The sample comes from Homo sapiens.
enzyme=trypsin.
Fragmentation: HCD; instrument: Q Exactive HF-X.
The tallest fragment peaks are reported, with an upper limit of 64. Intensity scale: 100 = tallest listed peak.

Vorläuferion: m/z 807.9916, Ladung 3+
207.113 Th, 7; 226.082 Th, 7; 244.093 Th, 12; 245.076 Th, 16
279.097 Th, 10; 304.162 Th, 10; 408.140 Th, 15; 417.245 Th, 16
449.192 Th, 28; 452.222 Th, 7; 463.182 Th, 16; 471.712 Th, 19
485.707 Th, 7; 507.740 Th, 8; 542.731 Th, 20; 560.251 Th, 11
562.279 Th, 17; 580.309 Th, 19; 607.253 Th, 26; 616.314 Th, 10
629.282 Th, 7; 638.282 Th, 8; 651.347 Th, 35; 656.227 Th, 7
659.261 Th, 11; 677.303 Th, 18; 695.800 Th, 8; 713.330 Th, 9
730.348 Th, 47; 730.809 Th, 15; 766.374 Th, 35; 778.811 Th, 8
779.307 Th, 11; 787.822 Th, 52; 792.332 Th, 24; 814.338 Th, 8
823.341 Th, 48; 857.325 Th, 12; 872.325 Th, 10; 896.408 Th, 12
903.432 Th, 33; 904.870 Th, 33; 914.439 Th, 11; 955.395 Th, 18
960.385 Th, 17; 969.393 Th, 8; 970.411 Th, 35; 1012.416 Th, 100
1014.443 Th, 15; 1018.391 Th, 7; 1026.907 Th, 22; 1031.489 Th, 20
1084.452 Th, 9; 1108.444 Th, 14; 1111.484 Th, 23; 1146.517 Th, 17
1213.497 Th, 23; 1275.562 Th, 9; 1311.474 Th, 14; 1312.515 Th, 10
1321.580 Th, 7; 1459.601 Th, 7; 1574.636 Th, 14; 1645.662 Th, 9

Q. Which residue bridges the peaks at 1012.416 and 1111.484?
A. The step is 99.068; valine (V) has residue mass 99.068 and matches it.

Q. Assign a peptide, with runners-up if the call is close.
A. {"REDEEES(ph)LNEVGYDDIGGC(cam)R": "99%"}

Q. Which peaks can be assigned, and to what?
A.
y4 449.192
b8-H3PO4++ 485.707
b9-H3PO4++ 542.731
y5 562.279
b10-H3PO4++ 607.253
b5 659.261
y6 677.303
y7 792.332
b7-H3PO4 857.325
y8 955.395
b8-H3PO4 970.411
y9 1012.416
b9-H3PO4 1084.452
y10 1111.484
b10-H3PO4 1213.497
b10 1311.474

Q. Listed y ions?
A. y4, y5, y6, y7, y8, y9 and y10.

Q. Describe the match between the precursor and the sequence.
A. Since the calculated m/z is 807.9882, the error works out to +4.2 ppm.

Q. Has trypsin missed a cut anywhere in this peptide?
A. 1, after R1.